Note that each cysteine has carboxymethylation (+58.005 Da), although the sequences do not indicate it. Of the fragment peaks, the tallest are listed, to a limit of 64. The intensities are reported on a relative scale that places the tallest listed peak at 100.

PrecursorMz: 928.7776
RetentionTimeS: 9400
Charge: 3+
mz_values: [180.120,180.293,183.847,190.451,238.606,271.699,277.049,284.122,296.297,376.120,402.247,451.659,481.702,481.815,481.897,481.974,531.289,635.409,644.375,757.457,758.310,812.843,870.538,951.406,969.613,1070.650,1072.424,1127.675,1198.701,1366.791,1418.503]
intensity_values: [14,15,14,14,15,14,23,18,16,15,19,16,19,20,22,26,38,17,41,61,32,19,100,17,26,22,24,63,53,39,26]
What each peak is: 402.247 = y3 +NLR, 531.289 = y4 +E, 644.375 = y5 +L, 757.457 = y6 +L, 870.538 = y7 +I, 969.613 = y8 +V, 1070.650 = y9 +T, 1127.675 = y10 +G, 1198.701 = y11 +A, 1366.791 = y13 +PA, 277.049 = b2 +DC, 376.120 = b3 +V, 758.310 = b7, 1072.424 = b10 +ENA, 1418.503 = b13 +CAN, 284.122 = int(GPE)
Top hit: DCVGPEVENACANPAAGTVILLENLR (99%)
Molecular formula: C116H190N32O43S2; Precursor error: +0.1 ppm; Explained intensity: 70%; Cleavages seen: 14 of 25; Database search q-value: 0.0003

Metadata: Species: Mus musculus. Peptides were produced with trypsin as the protease. MS instrument: Orbitrap Fusion.